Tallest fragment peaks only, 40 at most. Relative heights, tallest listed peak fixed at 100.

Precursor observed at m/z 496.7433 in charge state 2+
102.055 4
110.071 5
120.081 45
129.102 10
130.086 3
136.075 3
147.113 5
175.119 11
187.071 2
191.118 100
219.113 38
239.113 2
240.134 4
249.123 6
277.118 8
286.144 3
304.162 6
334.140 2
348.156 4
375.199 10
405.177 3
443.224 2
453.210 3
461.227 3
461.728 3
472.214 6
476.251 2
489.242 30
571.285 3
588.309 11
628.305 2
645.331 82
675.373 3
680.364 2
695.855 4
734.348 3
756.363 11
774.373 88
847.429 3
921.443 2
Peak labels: y1 +R = 175.12, y2 +E = 304.16, y3 +A = 375.20, y4 +N = 489.24, y5 +V = 588.31, y6 +G = 645.33, y7 +E = 774.37, y8 +F = 921.44, y8++ = 461.23, b2 +AF = 219.11, b3 +E = 348.16, b4 +G = 405.18, y4-NH3 = 472.21, y5-NH3 = 571.29, y5-NH3++ = 286.14, y6-NH3 = 628.31, y7-H2O = 756.36, a2 = 191.12, EG internal = 187.07, FE-CO internal = 249.12, FE internal = 277.12, FEG internal = 334.14, imm. E = 102.06, imm. F = 120.08
Proposed peptide: AFEGVNAER (99%)
Chemical formula: C42H65N13O15; Monoisotopic mass: 991.4723 Da; Bonds covered: 8 of 8; Protein: Putative selenate reductase, YgfK subunit (CLOSTASPAR_03229, C0D1U0); Protein's organism: [Clostridium] asparagiforme; Order taken from the database: none

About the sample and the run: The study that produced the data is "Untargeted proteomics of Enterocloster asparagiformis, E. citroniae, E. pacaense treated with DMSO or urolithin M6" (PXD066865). The digestion used trypsin. The experiment used Orbitrap Fusion as its mass spectrometer.